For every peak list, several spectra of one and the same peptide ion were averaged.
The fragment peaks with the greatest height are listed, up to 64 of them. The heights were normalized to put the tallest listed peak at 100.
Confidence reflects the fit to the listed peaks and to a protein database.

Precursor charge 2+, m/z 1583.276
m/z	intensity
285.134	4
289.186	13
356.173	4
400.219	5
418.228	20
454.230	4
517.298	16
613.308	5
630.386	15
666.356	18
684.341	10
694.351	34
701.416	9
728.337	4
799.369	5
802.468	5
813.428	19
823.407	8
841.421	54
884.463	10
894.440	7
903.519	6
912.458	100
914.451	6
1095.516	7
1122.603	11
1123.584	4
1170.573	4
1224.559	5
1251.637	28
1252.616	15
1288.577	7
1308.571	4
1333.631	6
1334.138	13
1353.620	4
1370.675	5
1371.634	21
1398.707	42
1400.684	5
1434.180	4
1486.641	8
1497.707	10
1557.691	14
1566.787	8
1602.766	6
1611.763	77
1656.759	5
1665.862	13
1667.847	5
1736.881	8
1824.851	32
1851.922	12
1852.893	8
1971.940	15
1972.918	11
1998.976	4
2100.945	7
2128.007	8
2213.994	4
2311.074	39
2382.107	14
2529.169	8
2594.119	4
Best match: LDGASLHFAPLEFPAVADFEC(+31.99)TTALVEAAK (0.99)
Molecular formula: C143H217N33O46S
Taxon: Escherichia coli
Order not fixed by the main ion series: L1-H7, P10-L11, P14-A15, A28-K30
Fragment ions:
* 289.186 = y3
* 418.228 = y4
* 517.298 = y5
* 630.386 = y6
* 701.416 = y7
* 802.468 = y8
* 903.519 = y9
* 694.351 = b7
* 841.421 = b8
* 912.458 = b9
* 1122.603 = b11
* 1251.637 = b12
* 1398.707 = b13
* 1566.787 = b15
* 1665.862 = b16
* 1736.881 = b17
* 1851.922 = b18
* 1998.976 = b19
* 2128.007 = b20
* 400.219 = y4-H2O
* 823.407 = b8-H2O
* 894.440 = b9-H2O
* 666.356 = a7
* 813.428 = a8
* 884.463 = a9
* 285.134 = internal HF
* 356.173 = internal HFA
* 454.230 = internal PAVAD

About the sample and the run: organism=Escherichia coli. The data were collected using HCD fragmentation.